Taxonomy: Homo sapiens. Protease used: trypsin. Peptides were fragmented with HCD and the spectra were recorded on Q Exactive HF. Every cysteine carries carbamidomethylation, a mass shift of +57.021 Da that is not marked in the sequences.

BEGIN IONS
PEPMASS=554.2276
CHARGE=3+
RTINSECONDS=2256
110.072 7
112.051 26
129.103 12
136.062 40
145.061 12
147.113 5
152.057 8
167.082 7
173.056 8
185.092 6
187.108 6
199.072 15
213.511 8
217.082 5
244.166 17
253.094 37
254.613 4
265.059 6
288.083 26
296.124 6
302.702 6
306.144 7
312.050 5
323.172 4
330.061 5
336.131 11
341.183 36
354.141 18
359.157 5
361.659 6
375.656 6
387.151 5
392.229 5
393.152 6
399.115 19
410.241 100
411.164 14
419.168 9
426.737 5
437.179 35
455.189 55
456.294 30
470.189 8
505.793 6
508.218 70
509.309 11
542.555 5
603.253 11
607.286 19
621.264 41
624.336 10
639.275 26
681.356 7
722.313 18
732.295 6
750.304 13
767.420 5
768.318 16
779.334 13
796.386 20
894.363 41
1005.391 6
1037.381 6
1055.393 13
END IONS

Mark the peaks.
* 147.11 = y1
* 244.17 = y2
* 411.16 = y3
* 508.22 = y4
* 254.61 = y4 2+
* 607.29 = y5
* 722.31 = y6
* 361.66 = y6 2+
* 779.33 = y7
* 253.09 = b2
* 354.14 = b3
* 455.19 = b4
* 639.28 = b6
* 768.32 = b7
* 129.10 = y1-H2O
* 393.15 = y3-H2O
* 410.24 = y4-H3PO4
* 509.31 = y5-H3PO4
* 624.34 = y6-H3PO4
* 681.36 = y7-H3PO4
* 341.18 = y7-H3PO4 2+
* 1005.39 = y9-NH3
* 336.13 = b3-H2O
* 437.18 = b4-H2O
* 621.26 = b6-H2O
* 750.30 = b7-H2O
* 375.66 = b7-H2O 2+
* 1037.38 = b10-NH3
* 145.06 = int GD-CO
* 167.08 = int PS-H2O
* 173.06 = int GD
* 185.09 = int PS
* 199.07 = int SE-H2O
* 217.08 = int SE
* 265.06 = int PS[Phospho]
* 110.07 = H immonium

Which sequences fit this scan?
DHTTPSENGDVPS[Phospho]PK
How sure: highly likely, 90%

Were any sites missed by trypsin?
Zero missed sites.